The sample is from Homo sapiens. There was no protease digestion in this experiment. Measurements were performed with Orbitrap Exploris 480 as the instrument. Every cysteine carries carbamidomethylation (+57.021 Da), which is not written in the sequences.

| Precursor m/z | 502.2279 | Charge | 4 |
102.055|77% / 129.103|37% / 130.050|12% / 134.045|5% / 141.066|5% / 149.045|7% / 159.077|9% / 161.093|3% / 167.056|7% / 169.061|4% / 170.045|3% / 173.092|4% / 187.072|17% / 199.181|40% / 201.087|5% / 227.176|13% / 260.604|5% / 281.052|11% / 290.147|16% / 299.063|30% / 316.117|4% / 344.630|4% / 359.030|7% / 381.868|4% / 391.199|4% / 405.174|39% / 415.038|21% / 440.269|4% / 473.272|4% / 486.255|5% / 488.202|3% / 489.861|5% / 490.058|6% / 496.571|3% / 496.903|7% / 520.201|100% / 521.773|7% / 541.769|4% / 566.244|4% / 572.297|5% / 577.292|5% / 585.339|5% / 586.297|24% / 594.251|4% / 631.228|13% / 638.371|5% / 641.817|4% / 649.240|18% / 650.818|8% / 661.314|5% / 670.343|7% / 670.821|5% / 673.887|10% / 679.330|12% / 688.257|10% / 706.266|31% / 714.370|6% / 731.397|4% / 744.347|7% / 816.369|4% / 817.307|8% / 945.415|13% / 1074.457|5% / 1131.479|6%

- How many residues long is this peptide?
  Peptide length = 17 residues.

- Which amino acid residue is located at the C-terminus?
  Aspartate, symbol D.

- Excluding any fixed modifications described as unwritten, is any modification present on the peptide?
  No, none to report.

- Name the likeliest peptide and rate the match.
  LIKDDEKEAEEGEDDRD [high]

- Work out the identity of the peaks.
  - y1, 134.045
- y2, 290.147
- y3, 405.174
- y4, 520.201
- y4(2+), 260.604
- y5, 649.240
- y6, 706.266
- b2, 227.176
- b6, 714.370
- b8(2+), 486.255
- b9(2+), 521.773
- b10(2+), 586.297
- b10(3+), 391.199
- b11(2+), 650.818
- b12(2+), 679.330
- y5-H2O, 631.228
- y5-H2O(2+), 316.117
- y6-H2O, 688.257
- y6-H2O(2+), 344.630
- b10-H2O(2+), 577.292
- b11-H2O(2+), 641.817
- b12-NH3(2+), 670.821
- a2, 199.181
- int EG-CO, 159.077
- int EG-H2O, 169.061
- int EA-CO, 173.092
- int EG, 187.072
- int EA, 201.087
- int KDDE, 488.202
- imm(E), 102.055

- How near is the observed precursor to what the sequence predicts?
  The theoretical m/z is 502.2263, which gives an error of +3.2 ppm.

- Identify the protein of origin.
  Heterogeneous nuclear ribonucleoprotein C-like 1 (HNRNPCL1, O60812), residues 269 to 285; number of other genes with the same peptide: 1.

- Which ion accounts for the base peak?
  m/z 520.201, ion y4, the last 4 residues (DDRD), charge 1+.

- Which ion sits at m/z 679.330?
  Assignment for m/z 679.330: b12(2+), i.e. the first 12 residues (LIKDDEKEAEEG), charge 2+.